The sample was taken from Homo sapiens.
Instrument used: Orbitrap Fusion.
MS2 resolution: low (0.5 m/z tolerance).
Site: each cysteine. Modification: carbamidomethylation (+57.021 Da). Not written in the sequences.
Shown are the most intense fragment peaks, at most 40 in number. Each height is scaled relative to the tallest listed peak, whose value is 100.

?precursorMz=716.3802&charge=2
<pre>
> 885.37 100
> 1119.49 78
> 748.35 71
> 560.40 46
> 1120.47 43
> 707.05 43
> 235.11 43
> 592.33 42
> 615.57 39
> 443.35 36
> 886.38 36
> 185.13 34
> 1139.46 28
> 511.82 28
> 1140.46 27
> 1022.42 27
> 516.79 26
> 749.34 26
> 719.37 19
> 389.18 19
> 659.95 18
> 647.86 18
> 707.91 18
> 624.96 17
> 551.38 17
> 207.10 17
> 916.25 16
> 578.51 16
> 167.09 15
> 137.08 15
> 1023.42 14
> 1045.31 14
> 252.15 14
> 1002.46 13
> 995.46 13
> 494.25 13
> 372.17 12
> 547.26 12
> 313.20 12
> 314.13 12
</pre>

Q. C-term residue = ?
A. Arginine, symbol R.

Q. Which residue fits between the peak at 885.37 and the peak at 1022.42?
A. The residue mass of histidine (H) is 137.06, which matches the gap of 137.05.

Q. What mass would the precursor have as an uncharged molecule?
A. 1430.746 Da, i.e. (m/z − 1.00728) × 2.

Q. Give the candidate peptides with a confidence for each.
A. {"IAQPHHGVPYFR[+10.0083]": 0.99}

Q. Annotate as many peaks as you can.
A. 592.33 = y4, 748.35 = y6, 885.37 = y7, 443.35 = y7++, 1022.42 = y8, 511.82 = y8++, 1119.49 = y9, 560.40 = y9++, 659.95 = y11++, 313.20 = b3, 547.26 = b5, 167.09 = b2-H2O or y1-H2O, 185.13 = y1 or b2, 707.05 = prec-H2O++, 749.34 = y6 isotope, 886.38 = y7 isotope, 1023.42 = y8 isotope, 1120.47 = y9 isotope